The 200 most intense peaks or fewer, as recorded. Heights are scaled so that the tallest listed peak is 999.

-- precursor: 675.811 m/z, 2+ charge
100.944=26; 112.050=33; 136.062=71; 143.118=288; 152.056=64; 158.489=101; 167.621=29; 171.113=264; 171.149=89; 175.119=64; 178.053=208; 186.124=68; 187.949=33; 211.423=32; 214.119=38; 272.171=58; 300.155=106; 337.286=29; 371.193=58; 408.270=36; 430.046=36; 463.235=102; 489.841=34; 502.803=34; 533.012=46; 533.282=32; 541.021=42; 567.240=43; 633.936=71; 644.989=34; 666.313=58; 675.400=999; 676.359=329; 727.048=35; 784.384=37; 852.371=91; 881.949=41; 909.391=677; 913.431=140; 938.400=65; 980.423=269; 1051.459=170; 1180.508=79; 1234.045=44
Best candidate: AVEAAGGEVC[Carbamidomethyl]MTR [0.99]
Theoretical neutral mass: 1349.6068 Da; Share of listed intensity explained: 42%; Bonds covered: 8 of 12; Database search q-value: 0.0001; From protein: 3-deoxy-manno-octulosonate cytidylyltransferase (kdsB, Q8XDG6); Protein's organism: Escherichia coli; Order taken from the database: A1-V2, G7-E8, C10-T12
Fragment annotation:
143.118,a2
171.113,b2
175.119,y1
300.155,b3
371.193,b4
567.240,y4
666.313,y5
784.384,b9
852.371,y7
909.391,y8
980.423,y9
1051.459,y10
1180.508,y11

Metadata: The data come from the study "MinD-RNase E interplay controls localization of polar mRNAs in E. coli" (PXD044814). organism=Escherichia coli. Minicells purified and lysed; anti-GFP pull-down of MS2-GFP-bound mRNA-protein complexes; on-bead trypsin digestion, C18 stage tips; nano-UPLC (Easy-nLC1000) 240-min gradient on Q Exactive Plus, HCD; MaxQuant/Perseus analysis. Sample conditions: strain: chi1488 (minicell-producing); material: minicells (cell poles); extract: anti-GFP pull-down of MS2-GFP-bound RNA, on-bead tryptic digest. The protease here was trypsin. The experiment used Q Exactive Plus as its mass spectrometer. These are deconvoluted peaks, so an ion of higher charge, the precursor included, can appear at its 1+ m/z.